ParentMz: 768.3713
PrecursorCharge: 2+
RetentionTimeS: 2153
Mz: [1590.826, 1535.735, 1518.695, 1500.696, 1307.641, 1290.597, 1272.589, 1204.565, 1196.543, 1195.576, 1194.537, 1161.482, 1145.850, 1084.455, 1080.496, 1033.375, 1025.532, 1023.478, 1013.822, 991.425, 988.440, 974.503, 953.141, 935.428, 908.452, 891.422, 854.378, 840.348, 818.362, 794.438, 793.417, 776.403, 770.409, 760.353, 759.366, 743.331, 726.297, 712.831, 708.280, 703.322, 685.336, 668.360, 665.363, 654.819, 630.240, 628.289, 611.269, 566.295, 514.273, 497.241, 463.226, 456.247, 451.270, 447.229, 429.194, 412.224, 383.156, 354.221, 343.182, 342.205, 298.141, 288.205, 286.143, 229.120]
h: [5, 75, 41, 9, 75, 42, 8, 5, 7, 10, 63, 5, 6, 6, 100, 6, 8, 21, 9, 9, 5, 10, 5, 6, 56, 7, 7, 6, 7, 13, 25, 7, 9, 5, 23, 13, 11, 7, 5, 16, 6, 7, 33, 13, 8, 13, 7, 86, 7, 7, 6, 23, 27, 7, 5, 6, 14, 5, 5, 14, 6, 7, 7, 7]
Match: LDLNGDDQVDYLR (0.99)
Modifications: none | Calculated monoisotopic mass: 1534.7264 Da | Matched intensity: 69% | Bonds covered: 10 of 12 | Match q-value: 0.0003 | Specificity: one end was not made by the enzyme
Ions assigned:
b2 229.120
y2 288.205
b3 342.205
y3 451.270
b4 456.247
y4 566.295
b6-NH3 611.269
b6 628.289
y5 665.363
y12-NH3^2 703.322
b7-NH3 726.297
b7 743.331
precursor-H2O^2 759.366
y6-NH3 776.403
y6 793.417
y7-NH3 891.422
y7 908.452
y8 1023.478
y9 1080.496
y10 1194.537
y11-NH3 1290.597
y11 1307.641
precursor 1535.735

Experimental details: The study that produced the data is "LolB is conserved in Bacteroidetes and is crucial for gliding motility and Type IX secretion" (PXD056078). Sample source (organism): Flavobacterium johnsoniae. Enzyme: trypsin. MS/MS acquired on timsTOF Pro.